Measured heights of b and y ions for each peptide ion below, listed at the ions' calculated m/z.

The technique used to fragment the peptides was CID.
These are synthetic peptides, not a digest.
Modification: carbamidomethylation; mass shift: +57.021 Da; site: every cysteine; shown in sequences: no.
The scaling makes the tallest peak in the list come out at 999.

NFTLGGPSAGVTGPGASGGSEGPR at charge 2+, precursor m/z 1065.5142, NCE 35
329.193 (50) <y3>
363.166 (30) <b3>
458.236 (140) <y4>
476.250 (20) <b4>
514.741 (10) <y12^2>
533.272 (30) <b5>
545.268 (70) <y5>
590.293 (40) <b6>
602.289 (60) <y6>
614.799 (10) <y14^2>
643.310 (20) <y15^2>
659.311 (230) <y7>
678.829 (20) <y16^2>
687.346 (20) <b7>
722.345 (30) <y17^2>
746.343 (410) <y8>
770.871 (230) <y18^2>
774.378 (50) <b8>
799.382 (330) <y19^2>
817.380 (110) <y9>
827.893 (440) <y20^2>
845.415 (180) <b9>
874.401 (60) <y10>
884.435 (440) <y21^2>
902.437 (80) <b10>
934.958 (470) <y22^2>
971.454 (559) <y11>
1001.505 (360) <b11>
1008.493 (140) <y23^2>
1028.476 (919) <y12>
1102.553 (180) <b12>
1129.523 (999) <y13>
1159.574 (170) <b13>
1228.592 (170) <y14>
1256.627 (20) <b14>
1285.613 (969) <y15>
1313.648 (40) <b15>
1356.650 (190) <y16>
1384.686 (150) <b16>
1443.682 (60) <y17>
1471.718 (80) <b17>
1528.739 (30) <b18>
1540.735 (370) <y18>
1585.760 (20) <b19>
1597.756 (230) <y19>
1654.778 (390) <y20>
1672.792 (40) <b20>
1767.862 (50) <y21>
1801.835 (70) <b21>
1858.857 (40) <b22>
1868.910 (10) <y22>
1955.909 (10) <b23>

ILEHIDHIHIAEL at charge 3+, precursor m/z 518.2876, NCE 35
227.175 (30) <b2>
261.145 (20) <y2>
332.182 (10) <y3>
416.737 (20) <y7^2>
429.727 (40) <b7^2>
445.266 (20) <y4>
486.269 (20) <b8^2>
493.277 (40) <b4>
554.799 (130) <b9^2>
599.322 (50) <y10^2>
606.361 (10) <b5>
611.341 (150) <b10^2>
646.859 (400) <b11^2>
663.844 (150) <y11^2>
695.409 (30) <y6>
711.380 (999) <b12^2>
720.386 (150) <y12^2>
721.388 (60) <b6>
971.531 (10) <b8>

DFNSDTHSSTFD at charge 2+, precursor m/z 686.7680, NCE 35
263.103 (105) <b2>
281.113 (372) <y2>
377.146 (46) <b3>
382.161 (163) <y3>
397.669 (23) <y7^2>
452.675 (12) <b8^2>
455.183 (105) <y8^2>
464.178 (70) <b4>
469.193 (46) <y4>
496.191 (12) <b9^2>
498.699 (46) <y9^2>
546.715 (279) <b10^2>
556.225 (546) <y5>
579.205 (221) <b5>
620.249 (999) <b11^2>
629.255 (395) <y11^2>
680.252 (23) <b6>
693.284 (12) <y6>
794.332 (209) <y7>
817.311 (139) <b7>
904.343 (35) <b8>
909.358 (197) <y8>
991.375 (302) <b9>
996.391 (267) <y9>
1092.423 (929) <b10>
1110.433 (383) <y10>
1239.491 (35) <b11>

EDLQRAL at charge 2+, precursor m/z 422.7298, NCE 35
132.102 (160) <y1>
203.139 (170) <y2>
244.153 (20) <y4^2>
245.077 (60) <b2>
300.695 (160) <y5^2>
321.664 (10) <b5^2>
357.182 (150) <b6^2>
358.161 (50) <b3>
359.240 (999) <y3>
486.219 (30) <b4>
487.299 (310) <y4>
600.383 (150) <y5>
642.321 (30) <b5>
713.358 (120) <b6>

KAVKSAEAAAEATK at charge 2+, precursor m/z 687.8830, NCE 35
248.160 (50) <y2>
299.208 (90) <b3>
319.198 (130) <y3>
427.303 (200) <b4>
428.748 (50) <b9^2>
431.219 (10) <y9^2>
448.240 (70) <y4>
464.267 (10) <b10^2>
514.335 (20) <b5>
519.277 (120) <y5>
528.788 (30) <b11^2>
538.783 (200) <y11^2>
564.306 (40) <b12^2>
585.372 (80) <b6>
588.317 (220) <y12^2>
590.314 (130) <y6>
614.830 (80) <b13^2>
623.836 (649) <y13^2>
661.352 (220) <y7>
714.414 (130) <b7>
785.452 (90) <b8>
790.394 (170) <y8>
856.489 (90) <b9>
861.431 (290) <y9>
927.526 (90) <b10>
948.463 (999) <y10>
1056.568 (190) <b11>
1076.558 (360) <y11>
1127.605 (150) <b12>
1175.627 (120) <y12>
1228.653 (100) <b13>
1246.664 (100) <y13>

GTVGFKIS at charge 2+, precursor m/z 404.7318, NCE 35
159.076 (130) <b2>
219.134 (70) <y2>
258.145 (70) <b3>
276.163 (10) <y5^2>
315.166 (110) <b4>
325.697 (739) <y6^2>
347.229 (110) <y3>
352.211 (60) <b7^2>
376.221 (70) <y7^2>
462.235 (100) <b5>
494.297 (240) <y4>
551.319 (999) <y5>
590.330 (80) <b6>
650.387 (480) <y6>
703.414 (490) <b7>
751.435 (20) <y7>

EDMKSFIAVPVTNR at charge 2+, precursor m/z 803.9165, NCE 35
376.117 (20) <b3>
390.210 (30) <y3>
489.278 (10) <y4>
504.212 (40) <b4>
586.331 (999) <y5>
591.244 (60) <b5>
616.362 (100) <y11^2>
681.882 (589) <y12^2>
685.399 (250) <y6>
738.313 (80) <b6>
739.395 (70) <y13^2>
756.436 (480) <y7>
851.397 (150) <b7>
869.520 (270) <y8>
922.434 (110) <b8>
1016.589 (210) <y9>
1021.502 (420) <b9>
1103.621 (370) <y10>
1217.623 (30) <b11>
1231.716 (10) <y11>

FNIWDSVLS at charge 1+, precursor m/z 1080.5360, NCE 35
561.282 (90) <b4>
676.309 (130) <b5>
706.341 (40) <y6>
763.341 (70) <b6>
819.425 (20) <y7>
862.409 (999) <b7>
933.468 (20) <y8>
975.493 (929) <b8>

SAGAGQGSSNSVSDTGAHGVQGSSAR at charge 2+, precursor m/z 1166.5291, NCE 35
420.220 (20) <y4>
472.215 (10) <b6>
477.242 (110) <y5>
529.237 (20) <b7>
605.300 (170) <y6>
616.269 (10) <b8>
704.369 (60) <y7>
761.390 (539) <y8>
817.344 (30) <b10>
858.898 (20) <y18^2>
898.449 (440) <y9>
902.414 (30) <y19^2>
904.375 (20) <b11>
930.925 (90) <y20^2>
969.486 (120) <y10>
994.954 (20) <y21^2>
1003.444 (50) <b12>
1023.465 (140) <y22^2>
1026.508 (250) <y11>
1058.984 (20) <y23^2>
1079.473 (140) <b25^2>
1087.495 (270) <y24^2>
1090.476 (10) <b13>
1123.013 (40) <y25^2>
1127.555 (999) <y12>
1205.503 (220) <b14>
1242.582 (160) <y13>
1306.551 (20) <b15>
1329.614 (450) <y14>
1428.683 (80) <y15>
1434.609 (30) <b17>
1515.715 (110) <y16>
1571.668 (220) <b18>
1628.690 (50) <b19>
1629.758 (90) <y17>
1716.790 (60) <y18>
1727.758 (110) <b20>
1803.822 (20) <y19>
1855.817 (80) <b21>
1860.843 (50) <y20>

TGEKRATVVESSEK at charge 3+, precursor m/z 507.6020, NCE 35
147.113 (45) <y1>
159.076 (91) <b2>
208.611 (15) <b4^2>
276.155 (45) <y2>
286.661 (15) <b5^2>
288.119 (76) <b3>
322.180 (30) <b6^2>
339.669 (166) <y6^2>
363.187 (136) <y3>
372.704 (91) <b7^2>
422.238 (394) <b8^2>
450.219 (651) <y4>
471.772 (923) <b9^2>
475.245 (469) <y9^2>
536.293 (484) <b10^2>
553.296 (136) <y10^2>
572.315 (45) <b5>
579.262 (741) <y5>
617.344 (666) <y11^2>
623.325 (288) <b12^2>
643.352 (151) <b6>
678.330 (999) <y6>
681.865 (666) <y12^2>
687.847 (848) <b13^2>
710.376 (530) <y13^2>
744.400 (61) <b7>
777.399 (242) <y7>
843.468 (166) <b8>
878.447 (76) <y8>
942.537 (61) <b9>
949.484 (30) <y9>

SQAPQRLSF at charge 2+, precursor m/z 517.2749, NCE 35
166.086 (80) <y1>
216.098 (460) <b2>
253.118 (180) <y2>
287.135 (470) <b3>
366.202 (40) <y3>
374.211 (70) <y6^2>
391.219 (50) <b7^2>
409.730 (200) <y7^2>
434.735 (829) <b8^2>
522.303 (30) <y4>
650.362 (20) <y5>
668.347 (90) <b6>
747.415 (999) <y6>
781.432 (310) <b7>
818.452 (649) <y7>
868.464 (160) <b8>

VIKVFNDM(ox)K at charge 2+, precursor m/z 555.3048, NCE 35
213.160 (70) <b2>
294.148 (410) <y2>
341.255 (60) <b3>
351.221 (10) <b6^2>
385.181 (10) <y6^2>
409.175 (50) <y3>
440.323 (370) <b4>
449.229 (999) <y7^2>
482.252 (30) <b8^2>
505.771 (210) <y8^2>
523.218 (939) <y4>
587.392 (60) <b5>
670.286 (450) <y5>
701.434 (50) <b6>
769.355 (559) <y6>
816.461 (420) <b7>
897.450 (300) <y7>
963.497 (30) <b8>